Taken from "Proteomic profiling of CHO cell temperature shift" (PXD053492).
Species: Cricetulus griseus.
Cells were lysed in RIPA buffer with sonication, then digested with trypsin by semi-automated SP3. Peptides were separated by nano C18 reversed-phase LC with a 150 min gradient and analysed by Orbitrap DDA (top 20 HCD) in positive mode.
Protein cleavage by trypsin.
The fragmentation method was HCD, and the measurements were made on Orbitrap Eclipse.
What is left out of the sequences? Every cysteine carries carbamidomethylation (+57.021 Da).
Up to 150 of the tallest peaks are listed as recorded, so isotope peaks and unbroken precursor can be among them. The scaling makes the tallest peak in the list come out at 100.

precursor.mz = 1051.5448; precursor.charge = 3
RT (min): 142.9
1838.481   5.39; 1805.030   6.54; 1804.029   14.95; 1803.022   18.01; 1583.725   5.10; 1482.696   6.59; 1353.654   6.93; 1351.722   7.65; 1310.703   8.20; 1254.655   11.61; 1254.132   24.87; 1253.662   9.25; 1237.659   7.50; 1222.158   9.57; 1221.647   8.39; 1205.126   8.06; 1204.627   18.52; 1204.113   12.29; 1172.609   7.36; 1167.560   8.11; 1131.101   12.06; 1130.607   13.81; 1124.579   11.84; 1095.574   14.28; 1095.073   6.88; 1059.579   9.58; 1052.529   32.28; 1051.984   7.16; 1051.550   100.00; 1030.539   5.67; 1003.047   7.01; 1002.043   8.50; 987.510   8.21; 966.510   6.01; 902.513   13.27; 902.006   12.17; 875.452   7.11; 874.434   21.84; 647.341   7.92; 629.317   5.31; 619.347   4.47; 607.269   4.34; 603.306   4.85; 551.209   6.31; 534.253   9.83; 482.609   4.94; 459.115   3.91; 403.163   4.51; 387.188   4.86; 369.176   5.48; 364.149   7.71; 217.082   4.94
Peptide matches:
- GISEFIVM[+15.9949]AADAEPLEIILHLPLLCEDK: near certain, 99%
PTMs: oxidation on M8
Chemical formula: C142H230N32O44S2
Theoretical neutral mass: 3151.6185 Da
Precursor error: -1.9 ppm
Matched intensity: 66%
Neutral mass: 3151.613 Da
Stretches of unproven order: G1-E4, P14-I18, P22-L24, C25-K28
Fragment assignments: 217.082 [internal-SE] | 364.149 [internal-SEF] | 369.176 [b4-H2O] | 387.188 [b4] | 403.163 [internal-LCE] | 534.253 [b5] | 551.209 [y4] | 619.347 [a6] | 629.317 [b6-H2O] | 647.341 [b6] | 874.434 [y7] | 902.006 [y15(2+)] | 902.513 [y15(2+) 13C] | 966.510 [y16(2+)] | 987.510 [y8] | 1002.043 [y17(2+)] | 1051.550 [precursor(3+)] | 1059.579 [y18(2+)] | 1095.073 [y19(2+)] | 1095.574 [y19(2+) 13C] | 1124.579 [y9] | 1130.607 [y20(2+)] | 1131.101 [y20(2+) 13C] | 1204.113 [y21(2+)] | 1221.647 [y22-CH4SO(2+)] | 1222.158 [y22-CH4SO(2+) 13C] | 1237.659 [y10] | 1253.662 [y22(2+)] | 1803.022 [y15] | 1804.029 [y15 13C] | 1805.030 [y15 13C2]